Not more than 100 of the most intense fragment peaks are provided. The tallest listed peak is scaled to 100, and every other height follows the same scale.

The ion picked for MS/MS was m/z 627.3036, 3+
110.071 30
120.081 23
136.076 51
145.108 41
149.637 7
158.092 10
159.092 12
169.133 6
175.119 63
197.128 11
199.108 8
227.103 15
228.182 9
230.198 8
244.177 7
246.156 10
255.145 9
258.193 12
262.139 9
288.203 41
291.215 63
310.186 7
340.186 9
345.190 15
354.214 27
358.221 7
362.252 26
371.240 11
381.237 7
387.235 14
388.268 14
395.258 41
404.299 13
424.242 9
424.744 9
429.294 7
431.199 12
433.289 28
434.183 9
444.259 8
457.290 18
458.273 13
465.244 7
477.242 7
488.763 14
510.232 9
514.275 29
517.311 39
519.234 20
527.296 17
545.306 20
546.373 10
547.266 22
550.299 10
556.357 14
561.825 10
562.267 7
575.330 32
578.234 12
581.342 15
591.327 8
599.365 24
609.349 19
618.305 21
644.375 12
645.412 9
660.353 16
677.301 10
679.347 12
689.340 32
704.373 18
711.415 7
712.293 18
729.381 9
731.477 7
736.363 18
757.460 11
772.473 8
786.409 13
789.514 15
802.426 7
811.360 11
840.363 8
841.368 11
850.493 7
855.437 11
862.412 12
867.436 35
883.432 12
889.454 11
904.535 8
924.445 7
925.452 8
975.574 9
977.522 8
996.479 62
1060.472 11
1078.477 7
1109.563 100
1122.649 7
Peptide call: (itraq4)-C(cam)ELLSDESLAVC(cam)SPR - 0.99
Chemical formula: C74[13C]3H130N21[15N]O28S2 | Calculated monoisotopic mass: 1878.8937 Da | Error: -2.5 ppm | Cleavages seen: 10 of 14 | From protein: Acylamino-acid-releasing enzyme (Apeh, Q8R146) | Protein positions: 292-306 | Residues the ladder does not order: C1-E2, S5-D6, C12-P14
Peak assignments: 175.119 (y1), 145.108 (intact tag), 689.340 (y6), 547.266 (b3), 618.305 (y5), 519.234 (y4), 660.353 (b4), 862.412 (b6), 1060.472 (b8-H2O), 889.454 (y8), 158.092 (y1-NH3), 434.183 (b2), 255.145 (y2-NH3), 729.381 (b5-H2O), 1078.477 (b8), 802.426 (y7)

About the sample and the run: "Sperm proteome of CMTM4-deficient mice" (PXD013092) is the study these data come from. The origin of the sample is Mus musculus. Sample conditions: material: sperm; itraq mix: Cmtm4 knockout and wild type. The protease here was trypsin. The mass spectrometer was Q Exactive.